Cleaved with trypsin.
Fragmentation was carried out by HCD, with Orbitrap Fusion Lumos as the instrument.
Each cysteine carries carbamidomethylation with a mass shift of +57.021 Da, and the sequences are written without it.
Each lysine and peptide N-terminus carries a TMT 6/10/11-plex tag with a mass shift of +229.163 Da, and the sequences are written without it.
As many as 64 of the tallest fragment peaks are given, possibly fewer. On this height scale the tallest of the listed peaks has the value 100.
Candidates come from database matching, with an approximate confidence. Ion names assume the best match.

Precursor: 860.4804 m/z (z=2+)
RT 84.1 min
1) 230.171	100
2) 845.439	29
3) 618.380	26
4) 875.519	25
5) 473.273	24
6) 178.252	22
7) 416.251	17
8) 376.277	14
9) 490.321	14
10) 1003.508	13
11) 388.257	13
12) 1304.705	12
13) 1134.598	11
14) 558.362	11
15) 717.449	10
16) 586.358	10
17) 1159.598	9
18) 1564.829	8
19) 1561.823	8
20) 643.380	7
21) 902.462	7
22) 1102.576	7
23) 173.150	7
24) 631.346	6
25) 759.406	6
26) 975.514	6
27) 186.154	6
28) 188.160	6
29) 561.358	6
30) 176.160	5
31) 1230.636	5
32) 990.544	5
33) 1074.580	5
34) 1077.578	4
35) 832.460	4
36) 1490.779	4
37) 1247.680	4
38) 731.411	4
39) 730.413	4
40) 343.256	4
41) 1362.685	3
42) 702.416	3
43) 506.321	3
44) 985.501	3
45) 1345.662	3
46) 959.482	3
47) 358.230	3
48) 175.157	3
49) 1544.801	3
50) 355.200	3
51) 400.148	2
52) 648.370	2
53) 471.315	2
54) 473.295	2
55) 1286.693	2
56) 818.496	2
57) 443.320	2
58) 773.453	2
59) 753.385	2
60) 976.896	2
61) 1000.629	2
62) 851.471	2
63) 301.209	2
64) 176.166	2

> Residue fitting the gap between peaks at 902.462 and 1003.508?
The observed gap, 101.046, agrees with the residue mass of threonine (T), 101.048.

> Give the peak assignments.
376.277: y1 +K; 490.321: y2 +N; 561.358: y3 +A; 618.380: y4 +G; 717.449: y5 +V; 818.496: y6 +T; 875.519: y7 +G; 990.544: y8 +D; 1077.578: y9 +S; 1134.598: y10 +G; 1247.680: y11 +L; 1304.705: y12 +G; 416.251: b1 +W; 473.273: b2 +G; 586.358: b3 +L; 643.380: b4 +G; 730.413: b5 +S; 845.439: b6 +D; 902.462: b7 +G; 1003.508: b8 +T; 1102.576: b9 +V; 1159.598: b10 +G; 1230.636: b11 +A; 473.295: y2-NH3; 1286.693: y12-H2O; 985.501: b8-H2O; 388.257: a1; 558.362: a3; 702.416: a5; 975.514: a8; 1074.580: a9; 851.471: p-H2O++; 230.171: tag ion

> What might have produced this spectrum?
WGLGSDGTVGANK
Match confidence: secure

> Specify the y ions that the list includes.
y1, y2, y3, y4, y5, y6, y7, y8, y9, y10, y11 and y12.

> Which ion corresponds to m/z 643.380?
The annotation at m/z 643.380 is b4, which stands for the first 4 residues (WGLG), charge 1+.

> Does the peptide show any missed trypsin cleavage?
No.

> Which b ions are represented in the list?
b1, b2, b3, b4, b5, b6, b7, b8, b9, b10 and b11.